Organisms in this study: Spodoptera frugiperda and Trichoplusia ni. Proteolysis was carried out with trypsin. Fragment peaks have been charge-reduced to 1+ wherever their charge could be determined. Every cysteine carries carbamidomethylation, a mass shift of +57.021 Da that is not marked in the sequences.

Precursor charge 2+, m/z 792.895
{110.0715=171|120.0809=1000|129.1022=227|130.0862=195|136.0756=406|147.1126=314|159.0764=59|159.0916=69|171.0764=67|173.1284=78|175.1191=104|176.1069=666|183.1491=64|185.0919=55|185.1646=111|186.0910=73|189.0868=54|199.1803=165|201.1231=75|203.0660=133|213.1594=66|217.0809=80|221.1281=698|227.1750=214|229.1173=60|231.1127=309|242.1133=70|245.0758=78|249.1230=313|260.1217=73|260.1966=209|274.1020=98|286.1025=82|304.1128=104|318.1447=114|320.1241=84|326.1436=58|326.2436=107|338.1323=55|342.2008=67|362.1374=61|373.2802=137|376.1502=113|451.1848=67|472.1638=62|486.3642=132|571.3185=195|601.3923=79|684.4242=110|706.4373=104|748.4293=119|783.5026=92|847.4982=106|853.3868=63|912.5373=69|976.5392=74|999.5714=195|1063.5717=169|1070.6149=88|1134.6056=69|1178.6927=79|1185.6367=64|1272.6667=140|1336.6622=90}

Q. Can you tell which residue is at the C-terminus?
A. Lysine, written K.

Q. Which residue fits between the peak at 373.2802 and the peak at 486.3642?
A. Spacing 113.0840 -> leucine or isoleucine (L/I), residue mass 113.0841.

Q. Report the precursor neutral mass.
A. 1583.775 Da, where the mass equals 2 times (m/z − 1.00728).

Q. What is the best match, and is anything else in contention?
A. FTSDASEVM(+15.99)DLLLK (prob. 0.99)

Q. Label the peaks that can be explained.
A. 120.0809: immonium F, 129.1022: y1-H2O, 130.0862: y1-NH3, 147.1126: y1, 159.0764: int(AS), 171.0764: int(TS-H2O), 189.0868: int(TS), 199.1803: int(LL-CO), 201.1231: int(EV-CO), 203.0660: int(SD), 217.0809: int(SE), 221.1281: a2, 227.1750: int(LL), 229.1173: int(EV), 231.1127: b2-H2O, 249.1230: b2, 260.1966: y2, 274.1020: int(SDA), 286.1025: int(TSD-H2O), 304.1128: int(TSD), 318.1447: b3-H2O, 342.2008: int(DLL), 362.1374: int(VM(+15.99)D), 373.2802: y3, 376.1502: int(EVM(+15.99)), 451.1848: b4, 486.3642: y4, 601.3923: y5, 684.4242: y6-CH4SO, 748.4293: y6, 847.4982: y7, 912.5373: y8-CH4SO, 976.5392: y8, 999.5714: y9-CH4SO, 1063.5717: y9, 1070.6149: y10-CH4SO, 1134.6056: y10, 1185.6367: y11-CH4SO, 1272.6667: y12-CH4SO, 1336.6622: y12

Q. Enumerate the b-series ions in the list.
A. b2 and b4.